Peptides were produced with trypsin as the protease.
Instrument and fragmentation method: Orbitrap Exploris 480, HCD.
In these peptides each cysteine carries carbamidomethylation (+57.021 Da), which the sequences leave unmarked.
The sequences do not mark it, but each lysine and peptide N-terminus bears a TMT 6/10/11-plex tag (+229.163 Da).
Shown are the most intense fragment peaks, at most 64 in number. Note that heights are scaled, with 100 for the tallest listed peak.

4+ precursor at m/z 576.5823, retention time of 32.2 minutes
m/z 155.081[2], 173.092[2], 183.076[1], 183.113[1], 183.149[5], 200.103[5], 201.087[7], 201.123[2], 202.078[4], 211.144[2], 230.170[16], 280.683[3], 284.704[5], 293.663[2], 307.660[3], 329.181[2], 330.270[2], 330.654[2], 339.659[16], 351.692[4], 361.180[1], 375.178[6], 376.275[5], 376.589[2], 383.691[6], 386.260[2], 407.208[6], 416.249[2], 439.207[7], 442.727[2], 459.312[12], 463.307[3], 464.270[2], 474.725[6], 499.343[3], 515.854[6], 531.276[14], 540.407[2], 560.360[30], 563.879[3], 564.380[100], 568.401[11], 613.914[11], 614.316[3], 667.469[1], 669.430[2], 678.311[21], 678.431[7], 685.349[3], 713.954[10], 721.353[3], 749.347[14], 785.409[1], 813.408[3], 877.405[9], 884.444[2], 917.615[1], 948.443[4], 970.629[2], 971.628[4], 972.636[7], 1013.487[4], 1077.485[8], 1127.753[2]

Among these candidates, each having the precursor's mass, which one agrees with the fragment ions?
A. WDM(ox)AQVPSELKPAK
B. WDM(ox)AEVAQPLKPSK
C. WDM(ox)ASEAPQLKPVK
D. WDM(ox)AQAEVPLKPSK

D (WDM(ox)AQAEVPLKPSK). Count of matched b and y ions: 7 for A, 14 for B, 5 for C and 20 for D.

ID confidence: 99%
Peaks accounted for: AE-CO internal (173.092), AE-H2O internal (183.076), PL-CO internal (183.149), AQ internal (200.103), AE internal (201.087), PL internal (211.144), cleaved tag (230.170), y3++ (280.683), y1 (376.275), y6+++ (376.589), b1 (416.249), y4++ (459.312), y2 (463.307), y5++ (515.854), b2 (531.276), y3 (560.360), y6++ (564.380), PLK internal (568.401), y7++ (613.914), b3-CH4SO (614.316), VPLK internal (667.469), y8-H2O++ (669.430), b3 (678.311), y8++ (678.431), b4-CH4SO (685.349), y9++ (713.954), a4 (721.353), b4 (749.347), b5-CH4SO (813.408), b5 (877.405), b6-CH4SO (884.444), y4 (917.615), b6 (948.443), b7-CH4SO (1013.487), b7 (1077.485), y6 (1127.753)